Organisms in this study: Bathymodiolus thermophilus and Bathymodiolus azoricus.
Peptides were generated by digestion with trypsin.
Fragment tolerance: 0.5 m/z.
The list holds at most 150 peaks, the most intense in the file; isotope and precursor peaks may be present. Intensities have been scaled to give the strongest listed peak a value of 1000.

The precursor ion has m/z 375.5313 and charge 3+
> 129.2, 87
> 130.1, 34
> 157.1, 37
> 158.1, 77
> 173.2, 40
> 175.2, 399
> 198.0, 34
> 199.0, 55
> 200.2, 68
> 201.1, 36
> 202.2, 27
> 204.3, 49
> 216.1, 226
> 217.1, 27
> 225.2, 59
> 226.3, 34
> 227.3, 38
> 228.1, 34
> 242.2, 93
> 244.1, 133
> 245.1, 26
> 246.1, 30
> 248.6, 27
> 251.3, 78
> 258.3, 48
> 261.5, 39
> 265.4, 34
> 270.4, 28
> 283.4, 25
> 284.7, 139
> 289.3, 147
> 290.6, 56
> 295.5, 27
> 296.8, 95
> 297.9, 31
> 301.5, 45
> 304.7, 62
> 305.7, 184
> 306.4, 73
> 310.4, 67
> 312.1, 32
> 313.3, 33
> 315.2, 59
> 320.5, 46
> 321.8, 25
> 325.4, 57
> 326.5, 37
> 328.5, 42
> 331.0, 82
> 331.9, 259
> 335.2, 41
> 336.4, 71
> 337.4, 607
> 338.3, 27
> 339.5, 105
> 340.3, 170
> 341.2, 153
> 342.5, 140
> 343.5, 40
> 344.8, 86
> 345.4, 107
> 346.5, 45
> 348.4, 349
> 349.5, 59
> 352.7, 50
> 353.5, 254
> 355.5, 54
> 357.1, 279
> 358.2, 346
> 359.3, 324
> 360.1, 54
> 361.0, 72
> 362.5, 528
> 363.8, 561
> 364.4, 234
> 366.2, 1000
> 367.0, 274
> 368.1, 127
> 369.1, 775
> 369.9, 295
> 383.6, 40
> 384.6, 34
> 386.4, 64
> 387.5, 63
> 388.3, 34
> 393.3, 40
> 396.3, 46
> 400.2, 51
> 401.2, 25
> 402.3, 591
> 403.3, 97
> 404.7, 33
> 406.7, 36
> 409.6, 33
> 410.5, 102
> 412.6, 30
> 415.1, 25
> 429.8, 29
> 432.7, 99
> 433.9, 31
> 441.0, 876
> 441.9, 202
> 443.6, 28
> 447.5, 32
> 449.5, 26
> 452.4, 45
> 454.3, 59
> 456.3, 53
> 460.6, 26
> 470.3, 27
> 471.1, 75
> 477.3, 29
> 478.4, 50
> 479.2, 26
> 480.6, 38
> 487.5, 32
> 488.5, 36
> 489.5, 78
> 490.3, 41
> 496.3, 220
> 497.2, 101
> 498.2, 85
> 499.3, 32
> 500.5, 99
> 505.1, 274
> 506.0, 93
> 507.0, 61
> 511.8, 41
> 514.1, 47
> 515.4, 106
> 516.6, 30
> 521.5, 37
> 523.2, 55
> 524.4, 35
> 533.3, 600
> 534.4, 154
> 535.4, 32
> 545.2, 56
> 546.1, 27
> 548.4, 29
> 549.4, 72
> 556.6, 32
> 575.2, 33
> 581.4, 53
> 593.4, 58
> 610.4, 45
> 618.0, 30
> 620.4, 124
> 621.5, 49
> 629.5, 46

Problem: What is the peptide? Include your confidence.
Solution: DKDHNIINR
Confidence in the match: 0.99
Also possible: nothing close

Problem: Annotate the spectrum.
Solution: 175.2 -> y1 | 244.1 -> b2 | 289.3 -> y2 | 305.7 -> b5^2 | 337.4 -> y8^3 | 362.5 -> b6^2 | 402.3 -> y3 | 403.3 -> y3+i | 496.3 -> b4 | 515.4 -> y4 | 516.6 -> y4+i

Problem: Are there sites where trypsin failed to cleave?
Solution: Cleavage was missed after K2, for a total of 1.